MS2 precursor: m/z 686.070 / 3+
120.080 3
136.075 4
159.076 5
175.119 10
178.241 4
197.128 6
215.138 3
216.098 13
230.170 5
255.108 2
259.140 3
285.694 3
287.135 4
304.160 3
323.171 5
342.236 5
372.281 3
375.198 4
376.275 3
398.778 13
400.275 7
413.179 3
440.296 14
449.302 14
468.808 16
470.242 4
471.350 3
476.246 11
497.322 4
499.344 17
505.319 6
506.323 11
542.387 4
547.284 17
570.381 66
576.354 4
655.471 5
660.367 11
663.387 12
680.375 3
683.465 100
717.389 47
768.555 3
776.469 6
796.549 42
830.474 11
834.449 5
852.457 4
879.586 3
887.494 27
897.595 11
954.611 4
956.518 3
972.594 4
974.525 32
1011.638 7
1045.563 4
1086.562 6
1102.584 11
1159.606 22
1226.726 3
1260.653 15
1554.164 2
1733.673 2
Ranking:
1) [TMT6plex]-GLVALITGGASGLGLATAER	secure, 99%
Modified residues: a TMT 6/10/11-plex tag on the N-terminus; Formula: C87[13C]4H159N24[15N]O28; Calculated mass: 2055.1891 Da; Bonds covered: 18 of 19; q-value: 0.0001
Fragment annotation: 159.076 (internal-TG); 175.119 (y1+); 197.128 (internal-IT-H2O); 215.138 (internal-IT); 216.098 (internal-TGG); 230.170 (cleaved tag); 287.135 (y2-NH3+); 304.160 (y2+); 372.281 (a2+); 375.198 (y3+); 400.275 (b2+); 471.350 (a3+); 476.246 (y4+); 499.344 (b3+); 542.387 (a4+); 547.284 (y5+); 570.381 (b4+); 655.471 (a5+); 660.367 (y6+); 683.465 (b5+); 717.389 (y7+); 768.555 (a6+); 796.549 (b6+); 830.474 (y8+); 879.586 (b7-H2O+); 887.494 (y9+); 897.595 (b7+); 954.611 (b8+); 956.518 (y10-H2O+); 974.525 (y10+); 1011.638 (b9+); 1045.563 (y11+); 1102.584 (y12+); 1159.606 (y13+); 1226.726 (b12+); 1260.653 (y14+)

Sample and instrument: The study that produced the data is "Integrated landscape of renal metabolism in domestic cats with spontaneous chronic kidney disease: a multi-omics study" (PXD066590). Species: Felis catus. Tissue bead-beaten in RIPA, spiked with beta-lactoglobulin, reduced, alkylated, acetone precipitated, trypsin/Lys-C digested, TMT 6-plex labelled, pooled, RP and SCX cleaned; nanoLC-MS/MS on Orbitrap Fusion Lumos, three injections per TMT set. Recorded for this sample: material: kidney medulla. Digestion: trypsin. Acquisition instrument: Orbitrap Fusion Lumos.